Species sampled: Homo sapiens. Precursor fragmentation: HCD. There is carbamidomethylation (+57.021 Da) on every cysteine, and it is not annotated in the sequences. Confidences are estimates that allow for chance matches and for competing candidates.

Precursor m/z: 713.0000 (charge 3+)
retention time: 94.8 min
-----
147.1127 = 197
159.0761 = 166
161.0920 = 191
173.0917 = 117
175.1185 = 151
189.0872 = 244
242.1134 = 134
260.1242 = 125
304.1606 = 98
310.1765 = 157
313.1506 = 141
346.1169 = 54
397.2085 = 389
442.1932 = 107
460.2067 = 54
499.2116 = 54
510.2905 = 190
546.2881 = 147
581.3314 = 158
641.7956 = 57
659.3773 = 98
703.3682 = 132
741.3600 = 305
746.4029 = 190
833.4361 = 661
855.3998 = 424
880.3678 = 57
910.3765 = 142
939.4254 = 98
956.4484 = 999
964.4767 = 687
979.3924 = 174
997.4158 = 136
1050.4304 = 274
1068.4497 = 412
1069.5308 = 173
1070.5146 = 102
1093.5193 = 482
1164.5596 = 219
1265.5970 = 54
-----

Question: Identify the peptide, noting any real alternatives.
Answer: STFDKDTDSAITNCALSYK (prob. 0.99)

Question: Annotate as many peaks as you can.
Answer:
147.11  y1
159.08  int SA
161.09  a2
189.09  b2
310.18  y2
346.12  int NCA
397.21  y3
460.21  int DKDT
499.21  b9++
510.29  y4
581.33  y5
641.80  b12++
741.36  y6
855.40  y7
910.38  b8
939.43  y8-NH3
956.45  y8
979.39  b9-H2O
997.42  b9
1050.43  b10-H2O
1068.45  b10
1069.53  y9

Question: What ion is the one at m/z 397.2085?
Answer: It is y3 at m/z 397.2085: the last 3 residues (SYK), charge 1+.

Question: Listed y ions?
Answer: y1, y2, y3, y4, y5, y6, y7, y8 and y9.

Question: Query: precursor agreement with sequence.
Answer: Referenced to the computed m/z of 712.9966, the error is +4.7 ppm.

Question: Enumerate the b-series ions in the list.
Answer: b2, b8, b9, b10 and b12.